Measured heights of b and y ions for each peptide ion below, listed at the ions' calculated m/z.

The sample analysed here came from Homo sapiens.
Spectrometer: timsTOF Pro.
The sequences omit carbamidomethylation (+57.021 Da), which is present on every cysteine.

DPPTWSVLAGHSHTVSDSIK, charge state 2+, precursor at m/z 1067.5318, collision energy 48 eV
(310.140, 79) b3,
(411.187, 25) b4,
(462.256, 68) y4,
(549.288, 69) y5,
(597.267, 50) b5,
(648.356, 21) y6,
(684.299, 100) b6,
(749.404, 35) y7,
(783.367, 41) b7,
(886.463, 22) y8,
(896.451, 84) b8,
(967.488, 56) b9,
(973.495, 81) y9,
(1024.510, 76) b10,
(1110.554, 56) y10,
(1167.575, 16) y11,
(1238.612, 81) y12,
(1450.765, 32) y14

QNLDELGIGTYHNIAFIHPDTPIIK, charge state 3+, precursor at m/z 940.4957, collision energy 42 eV
(260.197, 99) y2,
(571.381, 87) y5,
(600.262, 34) b5,
(626.358, 100) y11^2+,
(686.408, 49) y6,
(713.346, 39) b6,
(728.347, 41) b13^2+,
(739.922, 83) y13^2+,
(783.461, 37) y7,
(920.520, 30) y8,
(940.473, 69) b9,
(940.507, 66) y16^2+,
(969.018, 90) y17^2+,
(1025.560, 69) y18^2+,
(1054.070, 90) y19^2+,
(1110.612, 86) y20^2+,
(1175.134, 34) y21^2+

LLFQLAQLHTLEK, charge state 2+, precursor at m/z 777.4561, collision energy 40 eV
(227.175, 56) b2,
(276.155, 63) y2,
(374.244, 54) b3,
(389.239, 51) y3,
(490.287, 42) y4,
(502.302, 87) b4,
(615.386, 44) b5,
(627.346, 94) y5,
(740.430, 100) y6,
(814.482, 20) b7,
(868.489, 63) y7,
(927.566, 26) b8,
(939.526, 38) y8,
(1052.610, 86) y9,
(1064.625, 19) b9,
(1165.673, 9) b10,
(1180.668, 86) y10,
(1278.757, 8) b11,
(1327.737, 25) y11

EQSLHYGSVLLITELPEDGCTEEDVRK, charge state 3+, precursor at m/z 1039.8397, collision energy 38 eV
(345.140, 26) b3,
(402.282, 32) y3,
(517.309, 18) y4,
(547.251, 44) y9^2+,
(595.283, 18) b5,
(614.322, 23) b11^2+,
(669.286, 15) y11^2+,
(717.812, 29) y12^2+,
(721.388, 23) b13^2+,
(758.347, 21) b6,
(785.909, 16) b14^2+,
(842.451, 15) b15^2+,
(1002.483, 8) y17^2+,
(1036.473, 8) y8,
(1041.523, 100) b19^2+,
(1059.025, 14) y18^2+,
(1093.494, 13) y9,
(1121.538, 38) b20^2+,
(1180.586, 32) y21^2+,
(1208.521, 4) y10,
(1330.647, 19) y23^2+,
(1434.617, 11) y12

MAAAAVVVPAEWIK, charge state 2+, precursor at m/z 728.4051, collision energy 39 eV
(274.122, 100) b3,
(345.159, 64) b4,
(416.196, 19) b5,
(713.401, 15) b8,
(743.409, 51) y6,
(1040.614, 24) y9,
(1111.651, 8) y10,
(1182.688, 31) y11

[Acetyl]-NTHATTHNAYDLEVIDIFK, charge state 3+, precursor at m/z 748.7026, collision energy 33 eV
(294.181, 49) y2,
(403.183, 34) b7^2+,
(407.265, 54) y3,
(460.204, 77) b8^2+,
(466.204, 48) b4,
(488.789, 8) y8^2+,
(495.723, 59) b9^2+,
(522.292, 27) y4,
(567.252, 30) b5,
(577.255, 47) b10^2+,
(634.768, 50) b11^2+,
(635.376, 39) y5,
(663.353, 34) y11^2+,
(668.300, 48) b6,
(691.310, 48) b12^2+,
(734.445, 73) y6,
(755.831, 60) b13^2+,
(805.359, 42) b7,
(805.366, 29) b14^2+,
(839.428, 68) y14^2+,
(863.487, 22) y7,
(919.402, 100) b8,
(919.421, 49) b16^2+,
(925.470, 45) y16^2+,
(976.571, 40) y8,
(994.000, 40) y17^2+,
(1044.523, 42) y18^2+,
(1091.598, 33) y9,
(1153.502, 45) b10,
(1254.662, 52) y10,
(1439.742, 34) y12

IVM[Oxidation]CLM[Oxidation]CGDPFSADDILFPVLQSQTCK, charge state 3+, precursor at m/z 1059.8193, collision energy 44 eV
(307.143, 33) y2,
(360.195, 54) b3,
(408.191, 39) y3,
(520.226, 41) b4,
(530.776, 66) y9^2+,
(536.250, 37) y4,
(604.311, 64) y10^2+,
(623.282, 42) y5,
(633.310, 9) b5,
(660.853, 49) y11^2+,
(751.340, 48) y6,
(780.345, 33) b6,
(864.424, 31) y7,
(940.376, 37) b7,
(963.493, 35) y8,
(997.397, 20) b8,
(1033.517, 61) y18^2+,
(1060.546, 100) y9,
(1112.424, 36) b9,
(1207.614, 38) y10,
(1209.477, 18) b10,
(1320.698, 9) y11,
(1356.546, 32) b11,
(1433.782, 22) y12

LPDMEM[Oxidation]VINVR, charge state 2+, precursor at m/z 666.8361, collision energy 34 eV
(326.171, 81) b3,
(388.230, 79) y3,
(501.314, 100) y4,
(600.383, 92) y5,
(747.418, 60) y6,
(876.461, 61) y7,
(945.442, 14) b8,
(1007.501, 39) y8,
(1122.528, 15) y9,
(1219.581, 67) y10

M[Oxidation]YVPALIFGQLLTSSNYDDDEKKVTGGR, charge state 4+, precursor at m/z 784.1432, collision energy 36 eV
(311.106, 21) b2,
(373.238, 56) y7^2+,
(390.210, 33) y4,
(410.174, 100) b3,
(489.278, 15) y5,
(507.227, 23) b4,
(578.264, 24) b5,
(617.373, 21) y6,
(691.348, 32) b6,
(691.831, 26) y12^2+,
(745.468, 38) y7,
(748.852, 30) y13^2+,
(792.368, 33) y14^2+,
(804.432, 35) b7,
(835.884, 45) y15^2+,
(874.510, 39) y8,
(886.408, 34) y16^2+,
(942.950, 36) y17^2+,
(951.501, 27) b8,
(999.492, 26) y18^2+,
(1008.522, 28) b9,
(1063.522, 24) y19^2+,
(1136.581, 8) b10,
(1165.567, 26) y21^2+

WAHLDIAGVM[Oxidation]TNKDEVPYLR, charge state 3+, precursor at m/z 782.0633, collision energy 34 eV
(258.124, 43) b2,
(395.183, 93) b3,
(451.266, 32) y3,
(482.256, 83) b9^2+,
(508.267, 77) b4,
(510.280, 53) y8^2+,
(548.319, 100) y4,
(555.774, 37) b10^2+,
(567.301, 65) y9^2+,
(617.825, 25) y10^2+,
(623.294, 64) b5,
(647.388, 62) y5,
(691.343, 85) y11^2+,
(727.366, 50) b13^2+,
(736.378, 46) b6,
(740.877, 45) y12^2+,
(769.388, 56) y13^2+,
(776.430, 42) y6,
(784.880, 93) b14^2+,
(804.906, 52) y14^2+,
(807.415, 54) b7,
(849.401, 78) b15^2+,
(861.448, 26) y15^2+,
(864.436, 22) b8,
(891.457, 57) y7,
(898.935, 92) b16^2+,
(918.962, 94) y16^2+,
(963.505, 11) b9,
(975.504, 85) y17^2+,
(1019.552, 43) y8,
(1044.033, 10) y18^2+,
(1133.595, 51) y9,
(1234.643, 11) y10,
(1325.631, 45) b12,
(1381.678, 22) y11

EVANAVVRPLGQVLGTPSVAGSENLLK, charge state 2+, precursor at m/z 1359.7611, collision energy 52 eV
(414.198, 82) b4,
(485.235, 52) b5,
(487.324, 100) y4,
(584.304, 31) b6,
(760.420, 56) y7,
(936.526, 46) b9,
(1114.610, 43) y11

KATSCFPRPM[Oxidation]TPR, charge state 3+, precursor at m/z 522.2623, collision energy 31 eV
(272.172, 35) y2,
(301.187, 36) b3,
(373.219, 61) y3,
(435.734, 41) y7^2+,
(509.269, 60) y8^2+,
(520.255, 47) y4,
(523.266, 83) b9^2+,
(548.250, 40) b5,
(589.284, 41) y9^2+,
(617.308, 47) y5,
(632.800, 77) y10^2+,
(683.324, 100) y11^2+,
(695.318, 8) b6,
(718.842, 76) y12^2+,
(792.371, 27) b7,
(870.461, 9) y7

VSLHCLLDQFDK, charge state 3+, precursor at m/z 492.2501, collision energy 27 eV
(262.140, 100) y2,
(409.208, 40) y3,
(412.228, 87) b7^2+,
(437.251, 49) b4,
(537.267, 73) y4,
(588.279, 93) y9^2+,
(597.281, 59) b5,
(644.821, 70) y10^2+,
(652.294, 77) y5,
(765.378, 63) y6,
(878.462, 17) y7